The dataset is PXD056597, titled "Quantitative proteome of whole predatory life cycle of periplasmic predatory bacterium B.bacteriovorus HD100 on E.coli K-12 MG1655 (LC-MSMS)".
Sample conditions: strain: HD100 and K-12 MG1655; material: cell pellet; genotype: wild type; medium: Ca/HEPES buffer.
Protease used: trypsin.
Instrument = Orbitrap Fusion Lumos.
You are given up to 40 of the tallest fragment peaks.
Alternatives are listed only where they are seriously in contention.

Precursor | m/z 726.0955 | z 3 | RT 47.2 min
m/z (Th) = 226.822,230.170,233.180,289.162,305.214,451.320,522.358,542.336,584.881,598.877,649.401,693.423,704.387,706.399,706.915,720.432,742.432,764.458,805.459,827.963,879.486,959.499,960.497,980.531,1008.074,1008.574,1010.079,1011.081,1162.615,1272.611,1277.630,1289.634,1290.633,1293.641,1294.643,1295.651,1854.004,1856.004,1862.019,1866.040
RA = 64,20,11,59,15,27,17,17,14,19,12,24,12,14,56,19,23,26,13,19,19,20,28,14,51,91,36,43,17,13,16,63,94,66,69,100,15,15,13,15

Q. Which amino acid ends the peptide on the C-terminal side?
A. Lysine, K.

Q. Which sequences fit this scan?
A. [TMTpro]-SK[TMTpro]TASLTDAGNAK[TMTpro]
Reliability: 99%
Close rivals: none

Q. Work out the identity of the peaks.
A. 305.214 [tag ion], 451.320 [y1], 522.358 [y2], 542.336 [b5(2+)], 598.877 [b6(2+)], 649.401 [b7(2+)], 693.423 [y4], 706.915 [b8(2+)], 742.432 [b9(2+)], 764.458 [y5], 827.963 [b11(2+)], 879.486 [y6], 980.531 [y7]

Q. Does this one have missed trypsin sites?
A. The count is 1, after K2.